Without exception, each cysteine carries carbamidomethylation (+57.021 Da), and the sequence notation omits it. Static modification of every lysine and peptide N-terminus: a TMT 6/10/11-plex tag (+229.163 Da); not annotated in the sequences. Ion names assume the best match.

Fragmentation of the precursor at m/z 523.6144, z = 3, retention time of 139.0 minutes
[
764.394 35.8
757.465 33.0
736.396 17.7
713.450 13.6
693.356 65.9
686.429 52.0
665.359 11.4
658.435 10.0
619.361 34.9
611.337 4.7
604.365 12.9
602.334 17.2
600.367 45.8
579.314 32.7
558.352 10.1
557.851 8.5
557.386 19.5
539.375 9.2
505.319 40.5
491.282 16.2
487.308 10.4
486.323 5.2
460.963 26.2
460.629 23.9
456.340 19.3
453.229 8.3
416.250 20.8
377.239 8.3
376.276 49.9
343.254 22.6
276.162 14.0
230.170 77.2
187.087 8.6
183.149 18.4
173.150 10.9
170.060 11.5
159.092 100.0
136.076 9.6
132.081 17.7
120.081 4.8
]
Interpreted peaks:
376.276,y1+
505.319,y2+
619.361,y3+
416.250,b1+
579.314,b2+
693.356,b3+
764.394,b4+
487.308,y2-H2O+
602.334,y3-NH3+
665.359,a3+
736.396,a4+
136.076,imm Y
159.092,imm W
230.170,intact tag
First choice: WYNAWNEK, 99%
Modified residues: only the fixed ones; Theoretical neutral mass: 1567.8189 Da; Explained intensity: 55%; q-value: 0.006; From protein: C-X-C motif chemokine 14 (CXCL14, O95715); Position in protein: 98-105; Residues the ladder does not order: none

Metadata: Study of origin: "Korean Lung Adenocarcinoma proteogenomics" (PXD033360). The sample was obtained from Homo sapiens. Recorded for this sample: material: lung tissue; clinical group: never-smoker lung adenocarcinoma without EGFR or ALK alteration; extract: tryptic peptides, high-pH reversed-phase fraction, global proteome; fraction: 12. The protease used was trypsin. The measurements used Q Exactive as the mass spectrometer and HCD for fragmentation.